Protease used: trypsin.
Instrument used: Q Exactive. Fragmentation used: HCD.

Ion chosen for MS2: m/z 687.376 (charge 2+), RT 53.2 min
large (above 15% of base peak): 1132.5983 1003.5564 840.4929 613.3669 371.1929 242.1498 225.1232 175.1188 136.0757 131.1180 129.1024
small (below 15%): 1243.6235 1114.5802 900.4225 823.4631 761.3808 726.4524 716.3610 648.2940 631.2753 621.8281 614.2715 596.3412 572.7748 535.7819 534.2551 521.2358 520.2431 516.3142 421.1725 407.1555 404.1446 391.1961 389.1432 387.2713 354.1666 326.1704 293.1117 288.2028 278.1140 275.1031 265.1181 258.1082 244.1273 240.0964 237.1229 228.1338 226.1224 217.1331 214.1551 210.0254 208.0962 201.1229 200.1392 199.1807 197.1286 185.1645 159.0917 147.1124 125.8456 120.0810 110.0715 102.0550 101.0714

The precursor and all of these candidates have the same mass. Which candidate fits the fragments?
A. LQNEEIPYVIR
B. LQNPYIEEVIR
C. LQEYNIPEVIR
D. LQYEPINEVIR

LQEYNIPEVIR (C).

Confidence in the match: very high, 99%
Identified fragments:
101.0714,imm(Q)
102.0550,imm(E)
136.0757,imm(Y)
175.1188,y1
200.1392,internal NI-CO
214.1551,a2
225.1232,b2-NH3
228.1338,internal NI
240.0964,internal QE-H2O
242.1498,b2
258.1082,internal QE
265.1181,internal EY-CO
275.1031,internal EY-H2O
278.1140,internal YN
288.2028,y2
293.1117,internal EY
326.1704,internal PEV
354.1666,b3-NH3
371.1929,b3
387.2713,y3
389.1432,internal EYN-H2O
391.1961,internal YNI
407.1555,internal EYN
421.1725,internal QEY
516.3142,y4
520.2431,internal EYNI
534.2551,b4
596.3412,y5-NH3
613.3669,y5
621.8281,y10-H2O++
631.2753,b5-NH3
648.2940,b5
726.4524,y6
761.3808,b6
823.4631,y7-NH3
840.4929,y7
1003.5564,y8
1114.5802,y9-H2O
1132.5983,y9
1243.6235,y10-NH3